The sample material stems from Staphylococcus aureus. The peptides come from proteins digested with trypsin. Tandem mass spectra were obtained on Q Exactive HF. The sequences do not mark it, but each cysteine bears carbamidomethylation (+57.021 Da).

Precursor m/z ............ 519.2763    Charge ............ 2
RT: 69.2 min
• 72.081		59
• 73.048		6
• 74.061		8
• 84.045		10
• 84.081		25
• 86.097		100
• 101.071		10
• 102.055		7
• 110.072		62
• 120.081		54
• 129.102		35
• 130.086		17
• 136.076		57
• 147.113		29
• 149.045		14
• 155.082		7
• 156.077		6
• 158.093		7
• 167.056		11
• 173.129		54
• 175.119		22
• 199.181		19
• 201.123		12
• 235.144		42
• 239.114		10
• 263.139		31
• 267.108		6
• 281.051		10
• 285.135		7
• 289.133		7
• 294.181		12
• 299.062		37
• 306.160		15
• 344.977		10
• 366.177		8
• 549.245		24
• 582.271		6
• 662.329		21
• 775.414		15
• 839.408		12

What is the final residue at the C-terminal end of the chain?
Arginine, R.

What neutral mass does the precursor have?
1036.538 Da; that is (m/z − 1.00728) times 2.

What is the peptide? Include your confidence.
VYLIGGEMR
Certainty: 99%
Alternatives: none in contention

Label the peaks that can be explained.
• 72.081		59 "immonium V"
• 73.048		6 "unassigned"
• 74.061		8 "unassigned"
• 84.045		10 "immonium E-H2O"
• 84.081		25 "unassigned"
• 86.097		100 "immonium L/I"
• 101.071		10 "unassigned"
• 102.055		7 "immonium E"
• 110.072		62 "unassigned"
• 120.081		54 "unassigned"
• 129.102		35 "unassigned"
• 130.086		17 "unassigned"
• 136.076		57 "immonium Y"
• 147.113		29 "unassigned"
• 149.045		14 "unassigned"
• 155.082		7 "unassigned"
• 156.077		6 "unassigned"
• 158.093		7 "y1-NH3+"
• 167.056		11 "unassigned"
• 173.129		54 "unassigned"
• 175.119		22 "y1+"
• 199.181		19 "unassigned"
• 201.123		12 "unassigned"
• 235.144		42 "a2+"
• 239.114		10 "unassigned"
• 263.139		31 "b2+"
• 267.108		6 "unassigned"
• 281.051		10 "unassigned"
• 285.135		7 "unassigned"
• 289.133		7 "y2-NH3+"
• 294.181		12 "unassigned"
• 299.062		37 "unassigned"
• 306.160		15 "y2+"
• 344.977		10 "unassigned"
• 366.177		8 "unassigned"
• 549.245		24 "y5+"
• 582.271		6 "unassigned"
• 662.329		21 "y6+"
• 775.414		15 "y7+"
• 839.408		12 "unassigned"

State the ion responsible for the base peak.
The peak at m/z 86.097 is the ion immonium L/I, which here means the immonium ion of leucine or isoleucine.